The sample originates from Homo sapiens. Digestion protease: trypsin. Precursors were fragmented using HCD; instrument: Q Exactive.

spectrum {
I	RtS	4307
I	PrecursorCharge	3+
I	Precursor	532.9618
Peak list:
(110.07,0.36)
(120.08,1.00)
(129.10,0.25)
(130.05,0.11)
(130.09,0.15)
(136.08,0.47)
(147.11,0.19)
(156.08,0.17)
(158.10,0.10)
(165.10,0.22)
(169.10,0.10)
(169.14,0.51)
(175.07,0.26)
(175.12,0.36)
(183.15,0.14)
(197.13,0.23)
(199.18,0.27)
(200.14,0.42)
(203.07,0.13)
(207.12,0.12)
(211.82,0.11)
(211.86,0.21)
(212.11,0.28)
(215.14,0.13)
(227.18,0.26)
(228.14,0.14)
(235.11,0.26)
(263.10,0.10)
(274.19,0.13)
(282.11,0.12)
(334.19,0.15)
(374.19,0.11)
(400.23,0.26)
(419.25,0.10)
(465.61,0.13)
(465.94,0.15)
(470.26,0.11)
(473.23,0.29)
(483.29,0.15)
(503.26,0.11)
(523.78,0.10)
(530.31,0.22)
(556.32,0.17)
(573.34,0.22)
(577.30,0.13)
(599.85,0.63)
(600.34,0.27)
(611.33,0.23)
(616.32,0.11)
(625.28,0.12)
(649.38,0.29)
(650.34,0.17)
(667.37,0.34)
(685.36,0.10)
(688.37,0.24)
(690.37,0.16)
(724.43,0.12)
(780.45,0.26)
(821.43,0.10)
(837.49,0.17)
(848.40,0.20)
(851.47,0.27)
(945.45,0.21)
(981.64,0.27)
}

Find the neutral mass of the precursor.
Applying (m/z − 1.00728) × 3 yields 1595.864 Da.

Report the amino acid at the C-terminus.
R, that is, arginine.

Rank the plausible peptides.
DSPVSFLALHNQIR
Match probability: 99%

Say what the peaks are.
110.07 Imm-H
120.08 Imm-F
158.10 y1-NH3
175.07 a2
175.12 y1
203.07 b2
282.11 b3-H2O
334.19 y5^2
465.61 y12^3
465.94 y12^3 iso1
530.31 y4
556.32 y9^2
599.85 y10^2
649.38 y11^2
650.34 y5-NH3
667.37 y5
780.45 y6